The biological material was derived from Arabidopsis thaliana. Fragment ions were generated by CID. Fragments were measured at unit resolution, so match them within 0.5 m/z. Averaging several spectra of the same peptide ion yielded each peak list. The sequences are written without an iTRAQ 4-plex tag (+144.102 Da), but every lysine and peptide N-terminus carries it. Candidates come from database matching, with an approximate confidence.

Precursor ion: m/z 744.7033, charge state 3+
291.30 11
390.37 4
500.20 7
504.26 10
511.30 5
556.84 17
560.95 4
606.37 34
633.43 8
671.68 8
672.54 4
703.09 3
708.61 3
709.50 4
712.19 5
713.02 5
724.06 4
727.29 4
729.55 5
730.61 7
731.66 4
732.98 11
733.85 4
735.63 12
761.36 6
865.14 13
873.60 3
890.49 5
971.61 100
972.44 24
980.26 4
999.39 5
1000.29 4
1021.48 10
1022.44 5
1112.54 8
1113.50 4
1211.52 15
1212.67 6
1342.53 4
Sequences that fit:
1. LM(ox)EYGNMLVMEQENVK | fair
2. LMEYGNM(ox)LVMEQENVK | speculative
Same sequence; the site is what is uncertain.
From protein: Ribulose bisphosphate carboxylase/oxygenase activase, chloroplastic (RCA, P10896)
Protein positions: 393-408
Species: Arabidopsis thaliana
Fragment ions for the leading candidate:
b15 2+: 971.61
b9 2+: 606.37
b8 2+: 556.84
b9: 1211.52
b13 2+: 865.14
y1: 291.30
y7: 1021.48
y3: 504.26
b8: 1112.54
y4: 633.43
y5: 761.36
b9 13C: 1212.67
b7: 999.39
y7 2+: 511.30
y6: 890.49
y7 13C: 1022.44
y8 2+: 560.95
b11-H2O 2+: 727.29
b8 13C: 1113.50
b10: 1342.53
y2: 390.37
b7 13C: 1000.29